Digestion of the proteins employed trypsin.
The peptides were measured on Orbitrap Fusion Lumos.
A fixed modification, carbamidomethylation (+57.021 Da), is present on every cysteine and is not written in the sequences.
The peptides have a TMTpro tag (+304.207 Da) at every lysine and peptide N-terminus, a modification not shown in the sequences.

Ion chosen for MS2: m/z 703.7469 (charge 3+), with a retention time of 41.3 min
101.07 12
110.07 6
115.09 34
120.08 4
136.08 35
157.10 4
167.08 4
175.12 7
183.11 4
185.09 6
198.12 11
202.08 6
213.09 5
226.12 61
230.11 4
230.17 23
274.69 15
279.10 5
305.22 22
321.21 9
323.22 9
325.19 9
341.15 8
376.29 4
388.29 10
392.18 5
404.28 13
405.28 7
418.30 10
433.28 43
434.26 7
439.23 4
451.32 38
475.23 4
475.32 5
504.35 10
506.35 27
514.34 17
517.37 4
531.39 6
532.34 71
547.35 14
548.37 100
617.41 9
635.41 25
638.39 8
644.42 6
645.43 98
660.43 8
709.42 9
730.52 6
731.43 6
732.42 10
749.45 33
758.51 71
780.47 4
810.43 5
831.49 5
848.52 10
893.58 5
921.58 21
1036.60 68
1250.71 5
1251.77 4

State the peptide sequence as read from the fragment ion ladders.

Neutral precursor mass: 2108.219 Da, from m/z 703.7469 at charge 3+.

y ladder, starting at 19.018 for water plus a proton, read from the C-terminus:
y1 451.32: +432.30 = K(+304.21)
y2 548.37: +97.05 = P
y3 635.41: +87.04 = S
y4 749.45: +114.04 = N
y5 848.52: +99.07 = V
Whole peptide (MH+) minus the last y ion: 1260.71 = residues not identified by this step

Reading from the N-terminal end, the b series starts at a proton (1.007):
b1 433.28: +432.27 = Q with the terminal +304.21
b2 532.34: +99.06 = V
b3 645.43: +113.09 = L/I
b4 758.51: +113.08 = L/I
b5 921.58: +163.07 = Y
b6 1036.60: +115.02 = D

The complement of y 848.52 lies 225.11 from b 1036.60: a gap that may be P + Q (this step gives no order)

Partial sequence: QVLLYD<225.11>VNSPK. I and L are not distinguished.

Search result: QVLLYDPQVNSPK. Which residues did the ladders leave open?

Gap 225.11 -> PQ (225.111)
Total: 2108.213 Da calculated, 2108.219 Da from the precursor.

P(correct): 99%
Fragment annotation: 548.37 y2+, 645.43 b3+, 532.34 b2+, 758.51 b4+, 1036.60 b6+, 226.12 int. PQ, 433.28 b1+, 451.32 y1+, 136.08 imm. Y, 749.45 y4+, 635.41 y3+, 305.22 intact tag, 921.58 b5+, 514.34 b2-H2O+, 274.69 y2++, 101.07 imm. Q, 198.12 int. PQ-CO, 504.35 a2+, 732.42 y4-NH3+, 848.52 y5+, 325.19 int. PQV, 341.15 int. DPQ, 405.28 a1+, 730.52 a4+, 185.09 int. SP, 202.08 int. NS, 279.10 int. YD, 392.18 int. LYD, 213.09 int. DP, 831.49 y5-NH3+, 893.58 a5+, 439.23 int. PQVN, 167.08 int. SP-H2O, 157.10 int. SP-CO